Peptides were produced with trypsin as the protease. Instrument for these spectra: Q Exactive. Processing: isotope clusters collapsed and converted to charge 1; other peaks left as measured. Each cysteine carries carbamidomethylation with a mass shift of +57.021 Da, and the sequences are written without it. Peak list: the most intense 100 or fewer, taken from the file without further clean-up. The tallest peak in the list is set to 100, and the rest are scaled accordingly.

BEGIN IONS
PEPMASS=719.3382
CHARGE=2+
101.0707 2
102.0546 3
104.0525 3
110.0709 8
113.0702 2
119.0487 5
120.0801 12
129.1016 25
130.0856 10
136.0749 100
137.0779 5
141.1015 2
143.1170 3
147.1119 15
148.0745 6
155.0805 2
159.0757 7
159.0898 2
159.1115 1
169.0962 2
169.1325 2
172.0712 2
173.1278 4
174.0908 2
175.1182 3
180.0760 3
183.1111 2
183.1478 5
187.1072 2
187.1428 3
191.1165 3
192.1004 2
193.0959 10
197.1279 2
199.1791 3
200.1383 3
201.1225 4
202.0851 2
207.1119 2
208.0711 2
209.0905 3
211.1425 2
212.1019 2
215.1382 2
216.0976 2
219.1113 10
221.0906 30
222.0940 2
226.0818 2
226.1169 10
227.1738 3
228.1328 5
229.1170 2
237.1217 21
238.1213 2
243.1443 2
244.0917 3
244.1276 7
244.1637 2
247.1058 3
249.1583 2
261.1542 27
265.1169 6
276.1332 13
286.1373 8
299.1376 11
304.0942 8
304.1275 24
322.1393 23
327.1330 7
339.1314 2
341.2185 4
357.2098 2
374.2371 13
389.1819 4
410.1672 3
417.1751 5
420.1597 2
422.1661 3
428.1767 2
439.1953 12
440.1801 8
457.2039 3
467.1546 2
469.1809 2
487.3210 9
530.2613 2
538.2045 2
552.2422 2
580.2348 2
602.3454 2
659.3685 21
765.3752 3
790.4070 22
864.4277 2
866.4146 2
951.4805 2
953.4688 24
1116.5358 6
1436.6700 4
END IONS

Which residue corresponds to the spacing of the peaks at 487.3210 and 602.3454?
Measured gap 115.0244 versus residue mass 115.0269: a match to aspartate (D).

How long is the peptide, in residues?
It has 12 residues.

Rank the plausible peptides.
* YGTYYMGDILNK (almost certain)

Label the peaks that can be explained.
104.0525 = immonium M | 129.1016 = y1-18 | 130.0856 = y1-17 | 136.0749 = immonium Y | 137.0779 = immonium Y iso1 | 147.1119 = y1 | 159.0757 = internal GT | 193.0959 = a2 | 199.1791 = internal IL-28 | 200.1383 = internal LN-28 | 201.1225 = internal DI-28 | 221.0906 = b2 | 222.0940 = b2 iso1 | 227.1738 = internal IL | 228.1328 = internal LN | 229.1170 = internal DI | 237.1217 = internal TY-28 | 243.1443 = y2-18 | 244.1276 = y2-17 | 247.1058 = internal TY-18 | 261.1542 = y2 | 265.1169 = internal TY | 286.1373 = internal GDI | 299.1376 = internal YY-28 | 304.0942 = internal MGD | 304.1275 = b3-18 | 322.1393 = b3 | 327.1330 = internal YY | 341.2185 = internal ILN | 357.2098 = y3-17 | 374.2371 = y3 | 410.1672 = internal TYY-18 | 417.1751 = internal MGDI | 428.1767 = internal TYY | 467.1546 = internal YMGD | 487.3210 = y4 | 602.3454 = y5 | 659.3685 = y6 | 790.4070 = y7 | 953.4688 = y8 | 1116.5358 = y9

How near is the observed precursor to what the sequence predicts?
The calculated value is m/z 719.3396, and the resulting error is -1.9 ppm.

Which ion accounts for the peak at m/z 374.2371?
mz=374.2371; ion=y3; description=the last 3 residues (LNK), charge 1+